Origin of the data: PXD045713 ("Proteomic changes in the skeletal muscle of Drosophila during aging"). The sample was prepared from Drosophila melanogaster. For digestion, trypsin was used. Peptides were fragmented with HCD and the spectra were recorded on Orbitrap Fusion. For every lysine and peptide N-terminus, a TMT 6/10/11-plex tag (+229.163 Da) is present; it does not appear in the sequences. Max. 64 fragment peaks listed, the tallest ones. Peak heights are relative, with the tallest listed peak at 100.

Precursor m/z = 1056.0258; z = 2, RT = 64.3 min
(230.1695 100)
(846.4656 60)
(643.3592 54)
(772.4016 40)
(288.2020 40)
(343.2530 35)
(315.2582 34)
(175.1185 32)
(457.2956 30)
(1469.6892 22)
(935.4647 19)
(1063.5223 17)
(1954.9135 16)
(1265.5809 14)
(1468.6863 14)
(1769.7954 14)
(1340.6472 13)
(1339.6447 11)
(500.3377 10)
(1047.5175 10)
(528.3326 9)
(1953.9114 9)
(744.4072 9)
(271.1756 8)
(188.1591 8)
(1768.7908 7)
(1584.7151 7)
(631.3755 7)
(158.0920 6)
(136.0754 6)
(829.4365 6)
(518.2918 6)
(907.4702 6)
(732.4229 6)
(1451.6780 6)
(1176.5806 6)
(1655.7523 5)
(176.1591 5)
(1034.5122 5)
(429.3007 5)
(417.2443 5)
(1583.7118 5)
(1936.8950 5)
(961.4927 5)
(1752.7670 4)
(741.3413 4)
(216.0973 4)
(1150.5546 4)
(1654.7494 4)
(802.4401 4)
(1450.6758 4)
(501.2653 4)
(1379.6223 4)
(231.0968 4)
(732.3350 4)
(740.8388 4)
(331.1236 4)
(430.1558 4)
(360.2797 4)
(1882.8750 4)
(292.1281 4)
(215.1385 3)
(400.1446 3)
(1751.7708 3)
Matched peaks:
136.0754,Imm-Y
158.0920,y1-NH3
175.1185,y1
215.1385,internal TL
216.0973,internal QS
230.1695,whole tag
231.0968,internal TE
271.1756,y2-NH3
288.2020,y2
292.1281,internal YQ
315.2582,a1
331.1236,internal QSD
343.2530,b1
417.2443,y3
429.3007,a2
430.1558,internal NADE
457.2956,b2
500.3377,a3
501.2653,y4-NH3
518.2918,y4
528.3326,b3
631.3755,y5
643.3592,b4
732.4229,y6
744.4072,a5
772.4016,b5
829.4365,y7-NH3
846.4656,y7
907.4702,a6
935.4647,b6
961.4927,y8
1047.5175,precursor-NH3 2+
1063.5223,b7
1150.5546,b8
1176.5806,y10
1265.5809,b9
1339.6447,y11
1340.6472,y11 isotope
1379.6223,b10
1450.6758,y12-H2O
1451.6780,y12-H2O isotope
1468.6863,y12
1469.6892,y12 isotope
1583.7118,y13
1584.7151,y13 isotope
1654.7494,y14
1655.7523,y14 isotope
1751.7708,y15-NH3
1752.7670,y15-NH3 isotope
1768.7908,y15
1769.7954,y15 isotope
Call: INADEYQSDNTLTELR (99%)
PTMs: only the fixed ones
Molecular formula: C86[13C]4H144N23[15N]O34
Calculated mass: 2110.0381 Da
Error: -0.5 ppm
Matched intensity: 91%
Cleavages seen: 15 of 15
Residues the ladder does not order: none